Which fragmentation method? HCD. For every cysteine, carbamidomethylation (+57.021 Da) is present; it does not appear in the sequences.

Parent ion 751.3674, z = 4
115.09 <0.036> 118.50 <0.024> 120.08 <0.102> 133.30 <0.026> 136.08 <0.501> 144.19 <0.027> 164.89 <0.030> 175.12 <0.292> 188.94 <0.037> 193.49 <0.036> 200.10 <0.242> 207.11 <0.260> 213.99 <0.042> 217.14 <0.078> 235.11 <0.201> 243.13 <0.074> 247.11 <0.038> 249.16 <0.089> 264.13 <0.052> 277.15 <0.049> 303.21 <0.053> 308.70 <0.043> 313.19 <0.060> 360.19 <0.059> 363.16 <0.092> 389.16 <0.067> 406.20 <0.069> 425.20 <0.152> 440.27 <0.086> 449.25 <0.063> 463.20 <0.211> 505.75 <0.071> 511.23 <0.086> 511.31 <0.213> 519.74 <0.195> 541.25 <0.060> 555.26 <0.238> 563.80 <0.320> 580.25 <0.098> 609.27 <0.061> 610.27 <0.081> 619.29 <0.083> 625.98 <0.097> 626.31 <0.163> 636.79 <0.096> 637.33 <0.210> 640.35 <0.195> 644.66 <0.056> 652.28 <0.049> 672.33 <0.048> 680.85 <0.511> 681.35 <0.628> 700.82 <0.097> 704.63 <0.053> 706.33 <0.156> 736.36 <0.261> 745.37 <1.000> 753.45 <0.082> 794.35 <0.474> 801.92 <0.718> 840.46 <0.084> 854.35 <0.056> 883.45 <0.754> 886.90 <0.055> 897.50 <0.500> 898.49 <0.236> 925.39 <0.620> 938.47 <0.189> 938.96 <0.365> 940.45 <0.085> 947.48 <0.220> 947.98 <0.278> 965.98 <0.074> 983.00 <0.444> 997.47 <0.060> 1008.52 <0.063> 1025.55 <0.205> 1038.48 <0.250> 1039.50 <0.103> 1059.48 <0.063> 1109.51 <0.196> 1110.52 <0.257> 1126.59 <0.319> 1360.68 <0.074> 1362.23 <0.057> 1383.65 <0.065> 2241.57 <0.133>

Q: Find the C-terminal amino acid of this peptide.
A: Arginine (R)

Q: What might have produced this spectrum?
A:
  AANSHQGQMLAQYIESFTQGSIEAHKR, confident

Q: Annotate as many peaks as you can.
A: 745.37 (y13++); 883.45 (y15++); 801.92 (y14++); 681.35 (y12++ isotope); 925.39 (b9); 680.85 (y12++); 136.08 (Y immonium); 897.50 (y8); 794.35 (b8); 983.00 (y17++); 938.96 (y16-NH3++); 563.80 (y10++); 1126.59 (y10); 175.12 (y1); 947.98 (y16++ isotope); 736.36 (y13-H2O++); 207.11 (internal SF-CO); 1110.52 (b11 isotope); 1038.48 (b10); 200.10 (internal AQ); 555.26 (b11++); 947.48 (y16++); 511.31 (y4); 463.20 (b9++); 637.33 (y11++); 1025.55 (y9); 235.11 (internal SF); 1109.51 (b11); 519.74 (b10++); 640.35 (y5); 938.47 (y16-H2O++); 120.08 (F immonium); 700.82 (b13++); 363.16 (internal AQY); 249.16 (internal YI-CO); 440.27 (y3); 511.23 (b10-NH3++); 840.46 (y7); 619.29 (b12++); 753.45 (y6); 1360.68 (y12); 243.13 (internal IE); 406.20 (internal YIE); 389.16 (b8-NH3++); 449.25 (y8++); 1008.52 (y9-NH3); 609.27 (b6); 313.19 (internal LAQ); 303.21 (y2); 277.15 (internal YI); 672.33 (y12-NH3++); 115.09 (a2)